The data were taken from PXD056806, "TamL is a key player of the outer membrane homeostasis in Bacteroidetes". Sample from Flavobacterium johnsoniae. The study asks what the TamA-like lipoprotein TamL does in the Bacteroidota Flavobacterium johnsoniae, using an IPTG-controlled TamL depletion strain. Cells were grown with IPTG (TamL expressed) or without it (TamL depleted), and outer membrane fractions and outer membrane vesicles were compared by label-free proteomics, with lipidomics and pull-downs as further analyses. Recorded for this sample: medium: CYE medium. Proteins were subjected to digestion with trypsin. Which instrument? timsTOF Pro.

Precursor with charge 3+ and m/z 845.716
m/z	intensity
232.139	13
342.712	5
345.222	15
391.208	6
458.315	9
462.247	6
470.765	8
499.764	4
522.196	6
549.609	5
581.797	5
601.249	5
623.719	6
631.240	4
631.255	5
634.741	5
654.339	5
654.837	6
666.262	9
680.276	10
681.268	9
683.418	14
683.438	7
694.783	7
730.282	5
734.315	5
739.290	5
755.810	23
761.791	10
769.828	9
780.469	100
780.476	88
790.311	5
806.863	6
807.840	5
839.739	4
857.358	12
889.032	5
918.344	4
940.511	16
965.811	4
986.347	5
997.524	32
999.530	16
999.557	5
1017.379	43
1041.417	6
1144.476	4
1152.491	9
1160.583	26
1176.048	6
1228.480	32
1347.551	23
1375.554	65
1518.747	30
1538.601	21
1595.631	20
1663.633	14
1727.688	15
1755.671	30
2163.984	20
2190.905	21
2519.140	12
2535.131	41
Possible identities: {"NAGEANHYC(cam)PNFYGC(cam)PPQIIGR": "99%"}
PTMs: carbamidomethylation on C9 and carbamidomethylation on C15
Monoisotopic mass: 2534.1219 Da
Intensity explained: 63%
Backbone bonds with an ion: 12 of 21
Protein: DNA ligase (ligA, A5FE87)
Protein positions: 413-434
Protein's organism: Flavobacterium johnsoniae
Precursor neutral mass: 2534.126 Da
Stretches of unproven order: N1-E4, A5-Y8, P10-N11, P17-Q18, G21-R22
Ions assigned: 232.14 y2, 345.22 y3, 458.32 y4, 462.25 y8-NH3^2+, 470.77 y8^2+, 654.34 y11^2+, 654.84 y11^2+ 13C, 683.42 y6, 739.29 int. PNFYGC(cam), 780.48 y7, 857.36 b8, 918.34 b16-NH3^2+, 940.51 y8, 997.52 y9, 1017.38 b9, 1152.49 b20^2+, 1160.58 y10, 1228.48 b11, 1347.55 a12, 1375.55 b12, 1518.75 y13, 1538.60 b13, 1595.63 b14, 1755.67 b15, 2163.98 y18, 2190.91 b19, 2535.13 precursor